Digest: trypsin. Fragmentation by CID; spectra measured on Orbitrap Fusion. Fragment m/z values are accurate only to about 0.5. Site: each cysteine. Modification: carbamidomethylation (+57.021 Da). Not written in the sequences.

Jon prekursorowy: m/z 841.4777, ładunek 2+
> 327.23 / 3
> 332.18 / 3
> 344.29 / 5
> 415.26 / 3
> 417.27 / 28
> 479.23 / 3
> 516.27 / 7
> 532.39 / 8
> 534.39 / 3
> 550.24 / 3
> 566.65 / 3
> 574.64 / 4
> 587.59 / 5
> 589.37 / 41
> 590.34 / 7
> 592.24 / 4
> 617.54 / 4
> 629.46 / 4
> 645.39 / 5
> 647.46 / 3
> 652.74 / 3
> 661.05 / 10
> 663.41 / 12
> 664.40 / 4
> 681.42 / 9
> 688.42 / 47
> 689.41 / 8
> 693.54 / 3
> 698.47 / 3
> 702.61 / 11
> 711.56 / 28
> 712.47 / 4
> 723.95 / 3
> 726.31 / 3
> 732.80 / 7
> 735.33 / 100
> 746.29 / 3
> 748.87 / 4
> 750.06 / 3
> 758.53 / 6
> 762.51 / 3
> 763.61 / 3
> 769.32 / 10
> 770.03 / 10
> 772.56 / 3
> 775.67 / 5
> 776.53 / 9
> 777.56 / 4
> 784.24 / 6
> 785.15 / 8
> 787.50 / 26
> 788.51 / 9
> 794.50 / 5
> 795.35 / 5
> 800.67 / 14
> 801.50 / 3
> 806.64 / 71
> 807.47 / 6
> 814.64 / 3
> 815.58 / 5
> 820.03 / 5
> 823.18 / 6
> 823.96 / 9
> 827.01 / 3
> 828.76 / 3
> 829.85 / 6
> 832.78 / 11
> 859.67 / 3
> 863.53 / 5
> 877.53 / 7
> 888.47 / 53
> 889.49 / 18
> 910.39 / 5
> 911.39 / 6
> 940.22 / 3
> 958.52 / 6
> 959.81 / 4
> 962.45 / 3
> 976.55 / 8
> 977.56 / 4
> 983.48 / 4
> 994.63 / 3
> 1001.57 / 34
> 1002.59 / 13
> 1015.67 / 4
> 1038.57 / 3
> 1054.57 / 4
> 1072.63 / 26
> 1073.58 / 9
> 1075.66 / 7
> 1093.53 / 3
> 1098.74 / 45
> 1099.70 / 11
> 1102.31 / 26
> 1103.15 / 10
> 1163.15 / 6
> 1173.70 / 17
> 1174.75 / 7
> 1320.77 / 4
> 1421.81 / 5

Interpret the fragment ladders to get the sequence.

Precursor m/z 841.4777, charge 2+, neutral mass 1680.941 Da.

y ions: C-terminus first, starting mass water plus a proton (19.018):
y(n) 417.27: +398.25 = a gap of unknown composition
y(n) 532.39: +115.12 = D
y(n) 589.37: +56.98 = G
y(n) 688.42: +99.05 = V
y(n) 787.50: +99.08 = V
y(n) 888.47: +100.97 = T
y(n) 1001.57: +113.10 = L/I
y(n) 1072.63: +71.06 = A
y(n) 1173.70: +101.07 = T
y(n) 1320.77: +147.07 = F
y(n) 1421.81: +101.04 = T
Subtracting the last y ion from MH+: 260.14 = possibly E + M, or F + L/I, or L/I + M(+15.99), or P + Y (order not shown)

Stepping through the b ions from the N-terminus, beginning from a proton (1.007):
b(n) 681.42: +680.41 = a gap of unknown composition
b(n) 794.50: +113.08 = L/I
b(n) 994.63: +200.13 = possibly A + E, or L/I + S, or T + V (order not shown)

So far the sequence reads [260.14 Da]TFTALTVVGD[398.25 Da], with masses in place of the unread parts. Mass does not tell L from I, so L stands for either.

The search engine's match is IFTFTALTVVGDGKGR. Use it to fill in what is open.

260.14: IF, 260.152 by calculation
398.25: GKGR, 398.239 by calculation
Calculated mass 1680.920 Da; observed 1680.941 Da.

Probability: 99%
Assignments: y4 = 417.27; y5 = 532.39; y6 = 589.37; y7 = 688.42; y8 = 787.50; y9 = 888.47; y10 = 1001.57; y11 = 1072.63; y12 = 1173.70; y13 = 1320.77; y13++ = 661.05; y14 = 1421.81; y14++ = 711.56; b6 = 681.42; b7 = 794.50; b9 = 994.63; y11-H2O = 1054.57; y14-H2O++ = 702.61; b3-H2O = 344.29; b5-H2O = 592.24; b6-H2O = 663.41; b7-H2O = 776.53; b8-H2O = 877.53; b9-H2O = 976.55; b10-H2O = 1075.66; precursor-H2O++ = 832.78; y6 isotope = 590.34; y7 isotope = 689.41; b7-H2O isotope = 777.56; y8 isotope = 788.51; y9 isotope = 889.49; b9-H2O isotope = 977.56; y10 isotope = 1002.59; y11 isotope = 1073.58; y12 isotope = 1174.75